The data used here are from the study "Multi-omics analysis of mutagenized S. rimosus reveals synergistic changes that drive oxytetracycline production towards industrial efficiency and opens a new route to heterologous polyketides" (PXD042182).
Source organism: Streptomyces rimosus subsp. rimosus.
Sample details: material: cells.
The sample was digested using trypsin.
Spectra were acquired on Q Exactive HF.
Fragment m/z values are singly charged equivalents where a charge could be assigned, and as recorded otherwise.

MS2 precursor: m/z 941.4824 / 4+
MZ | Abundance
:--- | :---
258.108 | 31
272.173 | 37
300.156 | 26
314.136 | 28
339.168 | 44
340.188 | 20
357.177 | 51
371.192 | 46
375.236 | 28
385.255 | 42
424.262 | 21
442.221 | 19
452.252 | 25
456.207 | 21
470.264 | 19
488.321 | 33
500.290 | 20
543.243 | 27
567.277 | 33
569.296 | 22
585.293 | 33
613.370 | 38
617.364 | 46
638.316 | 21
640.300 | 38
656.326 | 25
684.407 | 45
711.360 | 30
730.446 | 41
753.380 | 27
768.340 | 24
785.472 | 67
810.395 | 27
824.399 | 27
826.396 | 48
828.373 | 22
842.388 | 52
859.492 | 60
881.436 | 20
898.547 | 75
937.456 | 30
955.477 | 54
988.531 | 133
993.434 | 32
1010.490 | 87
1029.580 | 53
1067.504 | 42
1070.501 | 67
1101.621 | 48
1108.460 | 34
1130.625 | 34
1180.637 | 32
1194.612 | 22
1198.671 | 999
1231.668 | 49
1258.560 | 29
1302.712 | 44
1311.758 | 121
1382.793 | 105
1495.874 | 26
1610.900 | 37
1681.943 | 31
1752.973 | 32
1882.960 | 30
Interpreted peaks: 1198.671 y10; 988.531 y8; 1311.758 y11; 1382.793 y12; 1070.501 b10; 859.492 y7; 955.477 b9; 842.388 b8; 357.177 b3; 1101.621 y9; 617.364 y5; 371.192 int AEGI; 339.168 b3-H2O; 730.446 y6; 1610.900 y14; 585.293 b5; 567.277 b5-H2O; 488.321 y4; 1752.973 y16; 258.108 int AEG; 1681.943 y15; 711.360 int PIEELE; 937.456 b9-H2O; 1258.560 b12; 375.236 y3; 314.136 int PTD; 300.156 int IDA; 1495.874 y13; 452.252 b4-H2O; 656.326 b6; 768.340 b7-NH3; 569.296 int PTDAAL; 456.207 int PTDAA; 638.316 b6-H2O; 340.188 int PIE; 470.264 b4
Proposed sequence: ELNIDAEGIDMGPSPTDAALAADLALPIEELELTVR
Probability correct: 0.99
Other possibilities: none
Chemical formula: C163H268N40O59S | Theoretical neutral mass: 3761.8921 Da | Precursor mass error: +2.2 ppm | Cleavages seen: 22 of 35 | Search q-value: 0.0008 | Protein's organism: Streptomyces rimosus | Measured neutral mass: 3761.900 Da